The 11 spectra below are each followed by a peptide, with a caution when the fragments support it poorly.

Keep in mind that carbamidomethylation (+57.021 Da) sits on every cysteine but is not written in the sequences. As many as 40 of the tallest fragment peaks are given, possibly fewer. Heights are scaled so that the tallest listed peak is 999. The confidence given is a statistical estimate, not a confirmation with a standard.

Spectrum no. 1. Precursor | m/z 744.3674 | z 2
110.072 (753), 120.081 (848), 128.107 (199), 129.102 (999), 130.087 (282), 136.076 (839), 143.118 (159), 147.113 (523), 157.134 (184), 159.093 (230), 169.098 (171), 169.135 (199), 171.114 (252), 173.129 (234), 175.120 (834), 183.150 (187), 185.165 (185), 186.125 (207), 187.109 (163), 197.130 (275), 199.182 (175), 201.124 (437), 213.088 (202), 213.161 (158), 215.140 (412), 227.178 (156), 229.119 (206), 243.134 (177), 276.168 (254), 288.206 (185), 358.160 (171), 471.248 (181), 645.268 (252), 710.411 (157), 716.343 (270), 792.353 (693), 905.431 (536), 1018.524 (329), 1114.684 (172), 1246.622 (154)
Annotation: -
ID: none found
Observed mass: 1486.720 Da

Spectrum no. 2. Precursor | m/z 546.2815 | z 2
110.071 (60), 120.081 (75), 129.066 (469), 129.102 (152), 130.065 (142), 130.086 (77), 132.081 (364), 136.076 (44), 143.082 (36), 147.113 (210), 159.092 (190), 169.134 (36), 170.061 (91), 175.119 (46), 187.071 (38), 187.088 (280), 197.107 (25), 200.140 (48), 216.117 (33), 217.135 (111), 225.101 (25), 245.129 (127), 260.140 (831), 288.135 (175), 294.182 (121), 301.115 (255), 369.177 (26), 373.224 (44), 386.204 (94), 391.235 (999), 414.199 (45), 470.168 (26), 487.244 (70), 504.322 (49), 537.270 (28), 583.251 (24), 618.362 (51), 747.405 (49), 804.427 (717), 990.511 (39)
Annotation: -
ID: no confident match
Observed mass: 1090.548 Da

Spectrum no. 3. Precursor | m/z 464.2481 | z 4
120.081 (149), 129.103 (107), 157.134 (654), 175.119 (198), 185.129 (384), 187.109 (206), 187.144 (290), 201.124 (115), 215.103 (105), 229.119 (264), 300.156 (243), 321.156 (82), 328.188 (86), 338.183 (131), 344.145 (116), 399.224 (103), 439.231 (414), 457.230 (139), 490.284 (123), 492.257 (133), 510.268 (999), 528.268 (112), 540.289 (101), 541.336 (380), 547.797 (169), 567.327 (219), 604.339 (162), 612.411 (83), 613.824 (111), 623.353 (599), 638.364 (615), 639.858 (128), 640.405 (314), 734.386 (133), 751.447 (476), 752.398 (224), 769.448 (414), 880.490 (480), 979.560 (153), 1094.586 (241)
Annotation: -
ID: unidentified
Observed mass: 1852.963 Da

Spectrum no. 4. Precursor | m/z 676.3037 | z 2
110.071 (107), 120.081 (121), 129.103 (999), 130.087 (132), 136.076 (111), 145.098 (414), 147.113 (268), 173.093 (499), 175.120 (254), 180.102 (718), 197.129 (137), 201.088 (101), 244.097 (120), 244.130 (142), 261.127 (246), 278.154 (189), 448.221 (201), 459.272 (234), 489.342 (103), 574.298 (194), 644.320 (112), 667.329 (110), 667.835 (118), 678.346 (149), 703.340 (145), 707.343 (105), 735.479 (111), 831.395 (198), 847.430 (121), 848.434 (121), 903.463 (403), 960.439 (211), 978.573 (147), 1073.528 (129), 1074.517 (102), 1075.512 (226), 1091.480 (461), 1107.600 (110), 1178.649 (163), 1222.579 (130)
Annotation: -
ID: unknown
Observed mass: 1350.593 Da

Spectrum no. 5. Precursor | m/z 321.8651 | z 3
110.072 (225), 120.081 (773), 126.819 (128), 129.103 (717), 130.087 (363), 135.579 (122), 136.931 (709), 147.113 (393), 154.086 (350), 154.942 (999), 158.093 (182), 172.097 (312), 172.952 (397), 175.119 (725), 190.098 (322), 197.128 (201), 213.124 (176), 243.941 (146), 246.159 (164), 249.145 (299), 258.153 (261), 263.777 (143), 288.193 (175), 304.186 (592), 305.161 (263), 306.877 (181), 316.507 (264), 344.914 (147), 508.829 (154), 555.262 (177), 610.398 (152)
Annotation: -
ID: not identified
Observed mass: 962.573 Da

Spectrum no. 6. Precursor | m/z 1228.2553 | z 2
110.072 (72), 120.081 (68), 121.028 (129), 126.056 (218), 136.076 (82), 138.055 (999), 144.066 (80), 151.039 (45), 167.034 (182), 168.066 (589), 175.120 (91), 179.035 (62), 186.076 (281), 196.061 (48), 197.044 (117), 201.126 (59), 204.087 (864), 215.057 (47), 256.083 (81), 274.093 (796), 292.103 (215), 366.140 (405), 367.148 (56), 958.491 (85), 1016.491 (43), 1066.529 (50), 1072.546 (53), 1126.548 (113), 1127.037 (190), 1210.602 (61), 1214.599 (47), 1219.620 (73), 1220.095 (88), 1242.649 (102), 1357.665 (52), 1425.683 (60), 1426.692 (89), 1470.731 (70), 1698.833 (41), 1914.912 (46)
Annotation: -
ID: unidentified
Observed mass: 2454.496 Da

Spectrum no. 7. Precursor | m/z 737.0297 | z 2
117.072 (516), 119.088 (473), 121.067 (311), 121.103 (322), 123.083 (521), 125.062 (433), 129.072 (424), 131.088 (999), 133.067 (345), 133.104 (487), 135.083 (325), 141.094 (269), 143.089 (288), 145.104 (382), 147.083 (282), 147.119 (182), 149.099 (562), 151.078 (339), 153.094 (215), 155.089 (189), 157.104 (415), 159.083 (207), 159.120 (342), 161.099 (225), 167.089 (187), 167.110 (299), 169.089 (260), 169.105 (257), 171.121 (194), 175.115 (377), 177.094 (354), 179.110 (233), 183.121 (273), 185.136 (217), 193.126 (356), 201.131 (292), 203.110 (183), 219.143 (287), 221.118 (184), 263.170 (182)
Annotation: -
ID: unidentified
Observed mass: 1472.045 Da

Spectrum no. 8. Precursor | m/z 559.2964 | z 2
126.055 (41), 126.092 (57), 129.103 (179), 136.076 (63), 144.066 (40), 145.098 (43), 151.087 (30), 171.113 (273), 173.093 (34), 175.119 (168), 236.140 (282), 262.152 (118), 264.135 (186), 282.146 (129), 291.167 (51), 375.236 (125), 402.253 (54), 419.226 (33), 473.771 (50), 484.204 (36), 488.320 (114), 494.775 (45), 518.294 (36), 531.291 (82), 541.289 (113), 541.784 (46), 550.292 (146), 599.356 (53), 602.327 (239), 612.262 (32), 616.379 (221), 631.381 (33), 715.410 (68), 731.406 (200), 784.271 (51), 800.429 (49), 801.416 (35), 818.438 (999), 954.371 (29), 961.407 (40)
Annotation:
175.12 y_1 +R
731.41 y_6
818.44 y_7 +S
494.78 y_9++ +AV
800.43 y_7-H2O
801.42 y_7-NH3
282.15 b_3-H2O
173.09 a_2
550.29 precursor-H2O++
ID: EAVSKEDLAR (70%); else something else (30%)
Observed mass: 1116.578 Da

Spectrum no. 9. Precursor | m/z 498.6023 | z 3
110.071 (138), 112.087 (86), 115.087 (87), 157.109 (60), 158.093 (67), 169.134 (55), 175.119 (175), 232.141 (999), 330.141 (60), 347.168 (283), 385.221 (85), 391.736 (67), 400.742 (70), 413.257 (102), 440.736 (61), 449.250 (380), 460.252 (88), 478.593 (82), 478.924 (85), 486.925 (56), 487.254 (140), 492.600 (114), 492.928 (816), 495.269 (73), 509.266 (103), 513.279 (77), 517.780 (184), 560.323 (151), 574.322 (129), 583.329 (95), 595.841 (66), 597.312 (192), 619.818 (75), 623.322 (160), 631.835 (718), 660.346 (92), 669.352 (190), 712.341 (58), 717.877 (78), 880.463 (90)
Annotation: -
ID: no reliable match
Observed mass: 1492.785 Da

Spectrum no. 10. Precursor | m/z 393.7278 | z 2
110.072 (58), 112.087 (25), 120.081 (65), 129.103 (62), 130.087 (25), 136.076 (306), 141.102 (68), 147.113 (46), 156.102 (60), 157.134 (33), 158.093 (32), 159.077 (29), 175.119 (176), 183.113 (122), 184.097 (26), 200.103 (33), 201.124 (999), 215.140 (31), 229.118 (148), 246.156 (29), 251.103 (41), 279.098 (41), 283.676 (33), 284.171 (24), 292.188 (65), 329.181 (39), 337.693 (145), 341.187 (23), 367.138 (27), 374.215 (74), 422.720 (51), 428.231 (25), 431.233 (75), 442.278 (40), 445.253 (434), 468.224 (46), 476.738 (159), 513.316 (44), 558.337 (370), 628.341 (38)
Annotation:
175.12 y_1 +R
246.16 y_2 +A
374.22 y_3 +Q
445.25 y_4 +A
558.34 y_5 +I
229.12 b_2 +DL
158.09 y_1-NH3
201.12 a_2
200.10 internal AQ
112.09 imm R-NH3
ID: DLIAQAR (80%); else something else (20%)
Observed mass: 785.441 Da

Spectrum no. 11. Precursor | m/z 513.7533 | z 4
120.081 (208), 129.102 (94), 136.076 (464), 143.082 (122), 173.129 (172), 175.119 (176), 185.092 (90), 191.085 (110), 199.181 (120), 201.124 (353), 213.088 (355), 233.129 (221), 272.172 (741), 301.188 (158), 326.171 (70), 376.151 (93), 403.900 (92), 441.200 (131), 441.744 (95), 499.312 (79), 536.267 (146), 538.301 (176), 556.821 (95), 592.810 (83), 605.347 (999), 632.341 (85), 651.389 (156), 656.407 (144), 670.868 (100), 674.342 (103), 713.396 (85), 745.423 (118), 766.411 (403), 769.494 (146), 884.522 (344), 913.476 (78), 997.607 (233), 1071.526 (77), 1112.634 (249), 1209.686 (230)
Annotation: -
ID: no reliable match
Observed mass: 2050.984 Da

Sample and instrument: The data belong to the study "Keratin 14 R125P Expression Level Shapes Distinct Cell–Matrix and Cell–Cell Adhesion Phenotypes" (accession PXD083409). Taxonomy: Homo sapiens. The study asks how the expression level of the dominant keratin 14 R125P mutation, which causes epidermolysis bullosa simplex, reshapes the adhesome and matrisome. Integrin adhesion complexes were isolated from isogenic human keratinocyte lines expressing defined ratios of wild-type and mutant K14 and quantified by label-free spectral-count proteomics. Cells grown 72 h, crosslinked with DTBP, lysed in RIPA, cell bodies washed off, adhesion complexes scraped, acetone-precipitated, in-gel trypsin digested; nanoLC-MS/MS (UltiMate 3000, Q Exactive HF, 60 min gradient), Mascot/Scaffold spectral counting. Experimental condition: material: integrin adhesion complexes from keratinocytes; time: 72 h culture; extract: DTBP-crosslinked integrin adhesion complex isolation, in-gel trypsin digestion. Proteins were subjected to digestion with trypsin. What were the spectra measured on? Q Exactive HF.